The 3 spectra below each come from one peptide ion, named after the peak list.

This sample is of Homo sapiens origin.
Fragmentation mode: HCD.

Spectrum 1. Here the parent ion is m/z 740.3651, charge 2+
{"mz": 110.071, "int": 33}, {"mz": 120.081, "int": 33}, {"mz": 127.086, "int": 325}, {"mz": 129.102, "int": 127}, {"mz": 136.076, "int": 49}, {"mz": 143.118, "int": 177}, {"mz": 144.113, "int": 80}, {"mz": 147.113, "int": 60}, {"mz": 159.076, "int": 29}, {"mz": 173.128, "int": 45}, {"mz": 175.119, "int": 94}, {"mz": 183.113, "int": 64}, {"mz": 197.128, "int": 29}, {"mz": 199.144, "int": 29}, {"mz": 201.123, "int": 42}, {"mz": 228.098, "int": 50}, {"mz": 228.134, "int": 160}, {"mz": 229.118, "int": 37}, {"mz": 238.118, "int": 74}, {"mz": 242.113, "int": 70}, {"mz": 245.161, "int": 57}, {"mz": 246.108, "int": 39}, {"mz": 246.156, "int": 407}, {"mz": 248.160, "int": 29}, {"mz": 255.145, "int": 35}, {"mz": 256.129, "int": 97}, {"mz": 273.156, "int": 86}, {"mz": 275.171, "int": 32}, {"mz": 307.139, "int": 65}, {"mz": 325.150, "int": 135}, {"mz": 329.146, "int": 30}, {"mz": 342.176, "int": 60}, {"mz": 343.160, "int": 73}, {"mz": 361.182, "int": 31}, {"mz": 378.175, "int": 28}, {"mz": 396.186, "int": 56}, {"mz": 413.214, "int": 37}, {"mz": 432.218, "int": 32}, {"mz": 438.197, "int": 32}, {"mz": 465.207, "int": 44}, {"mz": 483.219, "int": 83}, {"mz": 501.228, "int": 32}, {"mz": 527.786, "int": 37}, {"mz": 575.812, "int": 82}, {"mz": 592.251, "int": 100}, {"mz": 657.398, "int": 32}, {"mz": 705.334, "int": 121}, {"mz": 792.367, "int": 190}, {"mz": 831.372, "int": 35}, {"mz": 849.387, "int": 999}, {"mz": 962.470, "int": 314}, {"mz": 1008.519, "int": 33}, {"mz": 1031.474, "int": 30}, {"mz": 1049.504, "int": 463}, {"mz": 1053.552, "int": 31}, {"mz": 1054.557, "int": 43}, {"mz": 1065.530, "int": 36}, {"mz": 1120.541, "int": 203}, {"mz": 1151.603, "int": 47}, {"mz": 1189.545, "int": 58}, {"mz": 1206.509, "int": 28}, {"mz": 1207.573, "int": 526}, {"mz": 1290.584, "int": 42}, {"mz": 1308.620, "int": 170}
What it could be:
* [Carbamyl]-KTSASIGSLC[Carbamidomethyl]ADAR [very strong, 99%]
Modifications: carbamylation on the N-terminus and carbamidomethylation on C10
Molecular formula: C58H102N20O23S
Calculated mass: 1478.7147 Da
Matched intensity: 67%
Order taken from the database: none
Annotation:
* 144.113 = a(1)
* 159.076 = internal SA
* 173.128 = internal SI-CO
* 175.119 = y(1)
* 183.113 = internal SI-H2O
* 201.123 = internal SI
* 228.098 = internal SAS-H2O
* 245.161 = a(2)
* 246.108 = internal SAS
* 246.156 = y(2)
* 255.145 = b(2)-H2O
* 256.129 = b(2)-NH3
* 273.156 = b(2)
* 342.176 = b(3)-H2O
* 343.160 = b(3)-NH3
* 361.182 = y(3)
* 413.214 = b(4)-H2O
* 432.218 = y(4)
* 501.228 = b(5)-NH3
* 592.251 = y(5)
* 705.334 = y(6)
* 792.367 = y(7)
* 831.372 = y(8)-H2O
* 849.387 = y(8)
* 962.470 = y(9)
* 1031.474 = b(10)-NH3
* 1049.504 = y(10)
* 1120.541 = y(11)
* 1207.573 = y(12)
* 1308.620 = y(13)

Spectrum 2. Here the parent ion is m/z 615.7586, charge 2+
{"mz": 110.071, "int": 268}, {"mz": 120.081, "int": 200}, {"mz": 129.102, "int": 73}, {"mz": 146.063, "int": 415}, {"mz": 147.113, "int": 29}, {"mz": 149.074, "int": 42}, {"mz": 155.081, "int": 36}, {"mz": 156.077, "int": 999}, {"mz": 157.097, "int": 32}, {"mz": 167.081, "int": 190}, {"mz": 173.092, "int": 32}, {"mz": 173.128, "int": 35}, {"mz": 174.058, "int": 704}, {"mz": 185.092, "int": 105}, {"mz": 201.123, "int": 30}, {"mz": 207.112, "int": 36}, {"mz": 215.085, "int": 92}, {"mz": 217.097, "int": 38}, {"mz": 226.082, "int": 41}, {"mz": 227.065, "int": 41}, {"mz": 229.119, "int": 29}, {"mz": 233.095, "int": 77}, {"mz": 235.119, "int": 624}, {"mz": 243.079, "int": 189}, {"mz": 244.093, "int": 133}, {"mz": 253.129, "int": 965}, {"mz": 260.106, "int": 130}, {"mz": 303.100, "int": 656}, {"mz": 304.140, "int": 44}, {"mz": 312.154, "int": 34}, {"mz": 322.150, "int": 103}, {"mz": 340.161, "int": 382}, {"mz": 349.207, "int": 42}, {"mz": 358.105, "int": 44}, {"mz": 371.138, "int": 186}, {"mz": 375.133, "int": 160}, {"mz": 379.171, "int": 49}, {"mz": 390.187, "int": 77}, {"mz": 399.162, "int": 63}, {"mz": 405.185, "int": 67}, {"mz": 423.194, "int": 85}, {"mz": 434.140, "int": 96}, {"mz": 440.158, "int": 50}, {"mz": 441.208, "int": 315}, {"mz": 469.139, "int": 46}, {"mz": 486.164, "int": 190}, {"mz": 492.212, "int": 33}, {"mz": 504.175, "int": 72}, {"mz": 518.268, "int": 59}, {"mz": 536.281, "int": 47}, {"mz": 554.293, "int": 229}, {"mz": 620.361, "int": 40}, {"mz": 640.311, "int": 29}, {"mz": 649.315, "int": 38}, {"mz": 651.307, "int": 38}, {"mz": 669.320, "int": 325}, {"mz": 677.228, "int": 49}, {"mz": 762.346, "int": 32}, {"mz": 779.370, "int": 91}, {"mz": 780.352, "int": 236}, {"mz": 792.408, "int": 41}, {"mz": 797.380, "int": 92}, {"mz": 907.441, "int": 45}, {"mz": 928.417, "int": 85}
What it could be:
* [Acetyl]-MEMQDLTSPH [very strong, 99%]
Modifications: acetylation on the N-terminus
Molecular formula: C50H79N13O19S2
Calculated mass: 1229.5057 Da
Matched intensity: 79%
Order taken from the database: none
Annotation:
* 110.071 = imm(H)
* 146.063 = a(1)
* 156.077 = y(1)
* 157.097 = internal SP-CO
* 167.081 = internal SP-H2O
* 174.058 = b(1)
* 185.092 = internal SP
* 201.123 = internal DL-CO
* 229.119 = internal DL
* 235.119 = y(2)-H2O
* 244.093 = internal QD
* 253.129 = y(2)
* 260.106 = internal MQ
* 303.100 = b(2)
* 322.150 = y(3)-H2O
* 340.161 = y(3)
* 375.133 = internal MQD
* 390.187 = y(7)-H2O++
* 423.194 = y(4)-H2O
* 434.140 = b(3)
* 441.208 = y(4)
* 504.175 = internal EMQD
* 536.281 = y(5)-H2O
* 554.293 = y(5)
* 651.307 = y(6)-H2O
* 669.320 = y(6)
* 677.228 = b(5)
* 779.370 = y(7)-H2O
* 780.352 = y(7)-NH3
* 797.380 = y(7)
* 928.417 = y(8)

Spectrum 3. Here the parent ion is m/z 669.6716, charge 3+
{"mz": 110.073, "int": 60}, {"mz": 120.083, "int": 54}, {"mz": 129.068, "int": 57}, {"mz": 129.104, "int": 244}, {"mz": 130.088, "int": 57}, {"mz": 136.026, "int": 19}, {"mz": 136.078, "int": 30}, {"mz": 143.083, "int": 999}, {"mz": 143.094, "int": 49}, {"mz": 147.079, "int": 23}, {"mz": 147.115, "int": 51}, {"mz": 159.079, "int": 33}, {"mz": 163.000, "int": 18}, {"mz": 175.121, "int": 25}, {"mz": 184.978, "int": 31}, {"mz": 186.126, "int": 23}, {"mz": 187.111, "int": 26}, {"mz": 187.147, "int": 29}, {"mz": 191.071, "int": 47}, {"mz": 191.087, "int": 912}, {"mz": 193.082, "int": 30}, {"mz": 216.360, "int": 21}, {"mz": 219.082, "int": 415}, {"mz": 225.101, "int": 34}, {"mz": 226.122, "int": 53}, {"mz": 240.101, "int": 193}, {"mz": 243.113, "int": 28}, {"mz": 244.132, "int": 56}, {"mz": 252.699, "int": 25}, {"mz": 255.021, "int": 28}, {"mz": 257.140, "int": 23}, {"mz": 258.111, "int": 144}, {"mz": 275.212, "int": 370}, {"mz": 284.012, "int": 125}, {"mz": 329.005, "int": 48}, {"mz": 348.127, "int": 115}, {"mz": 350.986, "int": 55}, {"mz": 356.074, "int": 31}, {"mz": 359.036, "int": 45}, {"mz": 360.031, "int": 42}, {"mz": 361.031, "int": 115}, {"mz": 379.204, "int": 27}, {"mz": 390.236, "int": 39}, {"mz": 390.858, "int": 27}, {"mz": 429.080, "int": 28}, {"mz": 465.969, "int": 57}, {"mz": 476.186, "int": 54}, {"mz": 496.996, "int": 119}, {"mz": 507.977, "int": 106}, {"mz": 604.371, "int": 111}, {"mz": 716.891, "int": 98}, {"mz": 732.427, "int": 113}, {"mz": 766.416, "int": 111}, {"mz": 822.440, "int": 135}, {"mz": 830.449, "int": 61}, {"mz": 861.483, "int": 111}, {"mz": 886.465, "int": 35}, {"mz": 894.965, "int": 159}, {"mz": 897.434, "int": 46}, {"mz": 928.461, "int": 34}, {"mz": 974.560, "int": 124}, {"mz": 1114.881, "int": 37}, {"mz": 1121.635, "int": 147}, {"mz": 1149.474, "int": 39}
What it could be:
* SMEQVSSHFLEQTLDKK [very strong, 99%]
Modifications: none
Molecular formula: C86H139N23O30S
Calculated mass: 2005.9779 Da
Matched intensity: 59%
Order taken from the database: S1-M2, S6-H8, T13-L14
Annotation:
* 110.073 = imm(H)
* 120.083 = imm(F)
* 129.104 = y(1)-H2O
* 130.088 = y(1)-NH3
* 147.115 = y(1)
* 187.111 = y(3)-NH3++
* 191.087 = a(2)
* 219.082 = b(2)
* 225.101 = internal SH
* 240.101 = internal EQ-H2O
* 244.132 = internal DK
* 258.111 = internal EQ
* 275.212 = y(2)
* 348.127 = b(3)
* 390.236 = y(3)
* 476.186 = b(4)
* 604.371 = y(5)
* 716.891 = y(12)++
* 732.427 = y(6)
* 766.416 = y(13)++
* 830.449 = y(14)++
* 861.483 = y(7)
* 886.465 = y(15)-NH3++
* 894.965 = y(15)++
* 974.560 = y(8)
* 1121.635 = y(9)